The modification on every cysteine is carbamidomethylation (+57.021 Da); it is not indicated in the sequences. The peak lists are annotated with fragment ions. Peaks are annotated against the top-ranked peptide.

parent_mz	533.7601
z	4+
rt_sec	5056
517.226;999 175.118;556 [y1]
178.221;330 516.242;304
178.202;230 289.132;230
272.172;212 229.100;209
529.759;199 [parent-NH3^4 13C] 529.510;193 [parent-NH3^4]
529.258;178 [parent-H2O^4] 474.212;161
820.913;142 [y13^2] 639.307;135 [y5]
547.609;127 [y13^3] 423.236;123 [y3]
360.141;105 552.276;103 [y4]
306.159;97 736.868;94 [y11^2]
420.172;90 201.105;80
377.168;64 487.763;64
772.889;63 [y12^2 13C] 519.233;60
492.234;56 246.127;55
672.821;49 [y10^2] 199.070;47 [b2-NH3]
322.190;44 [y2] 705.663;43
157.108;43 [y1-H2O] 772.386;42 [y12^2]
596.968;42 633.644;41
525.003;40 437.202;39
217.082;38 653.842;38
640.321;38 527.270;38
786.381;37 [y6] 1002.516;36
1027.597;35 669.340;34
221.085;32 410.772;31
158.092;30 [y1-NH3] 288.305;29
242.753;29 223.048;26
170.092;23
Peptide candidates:
1. QSEFPAKTRDWFSETFR (0.99)
Mods: none | Formula: C97H138N26O29 | Precursor mass error: -0.5 ppm | Explained intensity: 36% | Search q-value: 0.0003 | Protein: Apolipoprotein C-I, basic form (APOC1B, H9FNA4) | Position in protein: 57-73 | Protein's organism: Macaca mulatta | Precursor neutral mass: 2131.011 Da | Order taken from the database: Q1-F4, T8-W11

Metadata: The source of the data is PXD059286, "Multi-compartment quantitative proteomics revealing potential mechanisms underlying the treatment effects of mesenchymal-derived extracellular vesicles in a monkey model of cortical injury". Source organism: Macaca mulatta. Conditions of this sample: material: depleted plasma; health: cortical injury of primary motor cortex; time: 14 days after injury (before second infusion). Protein cleavage by trypsin. Acquisition details: instrument Orbitrap Fusion Lumos, fragmentation HCD.